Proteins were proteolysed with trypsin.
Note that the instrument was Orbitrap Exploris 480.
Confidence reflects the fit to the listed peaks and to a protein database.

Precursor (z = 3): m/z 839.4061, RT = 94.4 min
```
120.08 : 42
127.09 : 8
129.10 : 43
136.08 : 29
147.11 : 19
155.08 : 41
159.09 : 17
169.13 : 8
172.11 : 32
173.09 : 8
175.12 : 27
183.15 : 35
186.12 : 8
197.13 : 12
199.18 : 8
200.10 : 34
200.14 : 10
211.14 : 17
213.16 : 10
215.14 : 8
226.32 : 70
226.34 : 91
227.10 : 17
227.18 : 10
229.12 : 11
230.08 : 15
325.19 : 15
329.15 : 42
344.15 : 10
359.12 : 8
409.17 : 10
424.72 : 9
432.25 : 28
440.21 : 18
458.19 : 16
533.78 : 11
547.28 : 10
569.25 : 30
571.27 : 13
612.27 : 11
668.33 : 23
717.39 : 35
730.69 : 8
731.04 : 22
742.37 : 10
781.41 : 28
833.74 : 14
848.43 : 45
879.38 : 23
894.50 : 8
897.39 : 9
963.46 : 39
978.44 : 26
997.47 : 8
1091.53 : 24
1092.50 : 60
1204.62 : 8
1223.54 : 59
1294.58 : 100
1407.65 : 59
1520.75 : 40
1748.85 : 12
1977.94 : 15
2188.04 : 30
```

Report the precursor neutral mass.
2515.196 Da; that is (m/z − 1.00728) times 3.

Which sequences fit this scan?
QAEPLNDEVLLAMEDMGLDKER (confidence 99%)

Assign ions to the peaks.
1294.58  y11+
1092.50  y9+
1223.54  y10+
1407.65  y12+
848.43  y7+
329.15  b3+
1520.75  y13+
963.46  y8+
717.39  y6+
183.15  int. PL-CO
200.10  b2+
172.11  a2+
569.25  int. PLNDE
432.25  y3+
175.12  y1+
978.44  b9-H2O+
1091.53  b10-H2O+
668.33  int. PLNDEV
879.38  b8-H2O+
440.21  int. PLND
227.10  int. EP
211.14  int. PL
458.19  int. NDEV
1977.94  y17+
325.19  int. PLN
230.08  int. ND
1748.85  y15+
612.27  y10++
229.12  int. EV
344.15  int. DEV
409.17  b4-NH3+
547.28  y4+
227.18  int. LL
213.16  int. VL
424.72  y7++
897.39  b8+
1204.62  b11-H2O+
199.18  int. LL-CO
359.12  int. NDE

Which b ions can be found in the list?
b2, b3 and b8.

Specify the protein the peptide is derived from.
Serine/threonine-protein kinase SIK3 (Sik3, M0RD40), residues 341 to 362.